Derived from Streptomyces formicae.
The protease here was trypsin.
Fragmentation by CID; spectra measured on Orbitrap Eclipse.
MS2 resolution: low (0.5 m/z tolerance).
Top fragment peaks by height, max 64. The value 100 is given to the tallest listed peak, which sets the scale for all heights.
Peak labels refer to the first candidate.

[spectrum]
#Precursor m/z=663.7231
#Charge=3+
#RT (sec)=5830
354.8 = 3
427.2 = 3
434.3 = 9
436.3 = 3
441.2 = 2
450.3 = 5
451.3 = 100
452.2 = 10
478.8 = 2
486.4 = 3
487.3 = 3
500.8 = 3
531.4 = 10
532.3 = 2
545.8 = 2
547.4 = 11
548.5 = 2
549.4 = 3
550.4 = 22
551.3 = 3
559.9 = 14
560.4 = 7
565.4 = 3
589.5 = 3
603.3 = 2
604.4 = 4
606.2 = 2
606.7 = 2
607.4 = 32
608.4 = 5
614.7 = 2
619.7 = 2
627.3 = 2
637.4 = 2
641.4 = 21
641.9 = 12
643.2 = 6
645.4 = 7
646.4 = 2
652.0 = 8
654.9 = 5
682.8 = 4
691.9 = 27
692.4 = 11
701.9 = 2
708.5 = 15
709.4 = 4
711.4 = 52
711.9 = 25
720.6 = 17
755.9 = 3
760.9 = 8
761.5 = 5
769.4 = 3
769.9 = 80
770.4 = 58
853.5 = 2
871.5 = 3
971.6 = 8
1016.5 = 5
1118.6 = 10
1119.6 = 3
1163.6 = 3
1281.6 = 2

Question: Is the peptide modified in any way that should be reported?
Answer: Yep: a TMTpro tag on the N-terminus and a TMTpro tag on K12.

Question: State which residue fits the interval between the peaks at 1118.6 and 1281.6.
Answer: They sit 163.0 apart, and that matches tyrosine (Y) (residue mass 163.1).

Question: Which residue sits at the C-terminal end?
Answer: K, lysine.

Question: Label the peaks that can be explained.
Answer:
451.3  y1
550.4  y2
607.4  y3
708.5  y4
354.8  y4 2+
871.5  y5
436.3  y5 2+
531.4  b2
971.6  b6
486.4  b6 2+
1118.6  b7
559.9  b7 2+
1281.6  b8
641.4  b8 2+
691.9  b9 2+
720.6  b10 2+
769.9  b11 2+
434.3  y1-NH3
589.5  y3-H2O
853.5  y5-H2O
682.8  b9-H2O 2+
711.4  b10-H2O 2+
760.9  b11-H2O 2+
452.2  y1 M+1
532.3  b2 M+1
551.3  y2 M+1
608.4  y3 M+1
709.4  y4 M+1
1119.6  b7 M+1

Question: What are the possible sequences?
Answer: [+304.2071]-LIPIDDFYTGVK[+304.2071] (very high)

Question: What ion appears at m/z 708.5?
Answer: The signal at m/z 708.5 corresponds to y4, namely the last 4 residues (TGVK), charge 1+.

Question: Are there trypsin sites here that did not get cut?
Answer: Missed sites: 0.

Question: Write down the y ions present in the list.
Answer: y1, y2, y3, y4 and y5.